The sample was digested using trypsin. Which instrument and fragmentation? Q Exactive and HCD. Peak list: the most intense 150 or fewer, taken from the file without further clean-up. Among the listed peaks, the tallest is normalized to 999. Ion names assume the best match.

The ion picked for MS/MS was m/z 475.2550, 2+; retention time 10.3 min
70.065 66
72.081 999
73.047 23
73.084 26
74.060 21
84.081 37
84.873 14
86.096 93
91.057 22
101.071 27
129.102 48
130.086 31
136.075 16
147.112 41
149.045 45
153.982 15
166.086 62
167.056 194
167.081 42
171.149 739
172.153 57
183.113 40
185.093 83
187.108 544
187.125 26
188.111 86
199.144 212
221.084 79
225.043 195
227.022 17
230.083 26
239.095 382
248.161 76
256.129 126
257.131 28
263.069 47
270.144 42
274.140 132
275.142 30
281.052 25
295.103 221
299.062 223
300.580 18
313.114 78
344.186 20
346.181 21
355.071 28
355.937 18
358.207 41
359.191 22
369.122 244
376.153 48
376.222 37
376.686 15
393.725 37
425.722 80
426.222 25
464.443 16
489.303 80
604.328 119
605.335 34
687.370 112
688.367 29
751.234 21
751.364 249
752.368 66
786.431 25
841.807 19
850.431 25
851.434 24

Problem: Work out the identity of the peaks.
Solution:
ion	m/z
y1+ +K	147.112
y2+ +T	248.161
y3+ +Q	376.222
y4+ +L	489.303
y5+ +D	604.328
y6+ +M(+15.99)	751.364
y7+ +V	850.431
y7++	425.722
b2+ +VV	199.144
b3+ +M(+15.99)	346.181
y1-H2O+	129.102
y1-NH3+	130.086
y3-H2O+	358.207
y3-NH3+	359.191
y6-CH4SO+	687.370
y7-CH4SO+	786.431
a2+	171.149
internal M(+15.99)D	263.069
internal M(+15.99)DL	376.153
immonium V	72.081
immonium T	74.060
immonium K-NH3	84.081
immonium L/I	86.096
immonium Q	101.071
immonium V M+1	73.084
a2+ M+1	172.153
y7++ M+1	426.222
y5+ M+1	605.335
y6-CH4SO+ M+1	688.367
y6+ M+1	752.368
y7+ M+1	851.434

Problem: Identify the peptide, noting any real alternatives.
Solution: VVM(+15.99)DLQTK
Chance of being right: 99%